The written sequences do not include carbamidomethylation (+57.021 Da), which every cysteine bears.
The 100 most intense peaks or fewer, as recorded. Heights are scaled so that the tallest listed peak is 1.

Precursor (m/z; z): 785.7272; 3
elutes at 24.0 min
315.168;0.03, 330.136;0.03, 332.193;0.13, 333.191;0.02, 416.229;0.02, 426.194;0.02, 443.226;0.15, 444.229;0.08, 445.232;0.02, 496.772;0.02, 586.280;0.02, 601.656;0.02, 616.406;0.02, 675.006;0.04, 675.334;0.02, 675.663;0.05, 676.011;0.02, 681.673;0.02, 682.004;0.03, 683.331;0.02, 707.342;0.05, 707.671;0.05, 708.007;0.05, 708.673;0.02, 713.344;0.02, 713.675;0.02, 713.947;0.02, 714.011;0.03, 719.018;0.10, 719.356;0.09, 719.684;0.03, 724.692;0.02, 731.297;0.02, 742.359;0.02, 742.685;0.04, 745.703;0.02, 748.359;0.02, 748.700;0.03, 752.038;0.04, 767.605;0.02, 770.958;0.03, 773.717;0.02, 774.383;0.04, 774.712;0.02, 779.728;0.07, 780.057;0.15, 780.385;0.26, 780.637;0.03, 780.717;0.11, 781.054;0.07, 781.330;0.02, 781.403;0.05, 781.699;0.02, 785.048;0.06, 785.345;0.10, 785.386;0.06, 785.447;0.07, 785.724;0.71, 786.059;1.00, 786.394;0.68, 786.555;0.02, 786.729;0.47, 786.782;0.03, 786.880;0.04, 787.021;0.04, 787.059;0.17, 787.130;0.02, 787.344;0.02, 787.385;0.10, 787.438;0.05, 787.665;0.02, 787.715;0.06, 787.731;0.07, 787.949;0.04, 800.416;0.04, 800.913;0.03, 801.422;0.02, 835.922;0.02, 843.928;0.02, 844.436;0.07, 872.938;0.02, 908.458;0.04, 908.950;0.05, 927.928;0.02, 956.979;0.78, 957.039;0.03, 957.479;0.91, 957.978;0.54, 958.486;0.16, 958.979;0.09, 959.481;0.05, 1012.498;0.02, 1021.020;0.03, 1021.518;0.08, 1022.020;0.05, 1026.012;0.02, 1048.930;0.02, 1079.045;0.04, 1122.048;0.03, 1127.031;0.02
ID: LSNQPESGFYLHNHDDLIKK (90%)
Mods: none; Chemical formula: C105H159N29O33; Calculated monoisotopic mass: 2354.1655 Da; Mass error: -2.4 ppm; Bond coverage: 6 of 19; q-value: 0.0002; Measured neutral mass: 2354.160 Da
Identified fragments: y16++ isotope at 957.479; y16++ at 956.979; y16++ 2nd isotope at 957.978; parent-NH3+++ isotope at 780.385; y16++ 3rd isotope at 958.486; parent-NH3+++ at 780.057; b4 at 443.226; parent-NH3+++ 2nd isotope at 780.717; b4 isotope at 444.229; parent-H2O+++ at 779.728; parent-NH3+++ 3rd isotope at 781.054; y13++ at 800.416; y15++ at 908.458; y17++ at 1021.020; b3 at 315.168; y13++ isotope at 800.913; y17-NH3++ at 1012.498; b4-NH3 at 426.194; y5 at 616.406; y14++ at 843.928; y13++ 2nd isotope at 801.422; b4 2nd isotope at 445.232

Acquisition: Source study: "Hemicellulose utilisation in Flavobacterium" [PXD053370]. The sample material stems from Flavobacterium sp. F52. Whole-cell proteomics of Flavobacterium strains grown on xyloglucan versus glucose as sole carbon source to identify the machinery for xyloglucan utilisation. Triplicate cultures were compared by label-free quantification, revealing an induced polysaccharide utilisation locus (XyGUL). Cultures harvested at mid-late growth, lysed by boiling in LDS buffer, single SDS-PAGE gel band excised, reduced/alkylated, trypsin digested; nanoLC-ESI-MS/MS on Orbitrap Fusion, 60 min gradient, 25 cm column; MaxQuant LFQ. Conditions of this sample: material: whole cells; medium: minimal A medium with glucose. The enzyme used for digestion was trypsin. Data were collected on Orbitrap Fusion.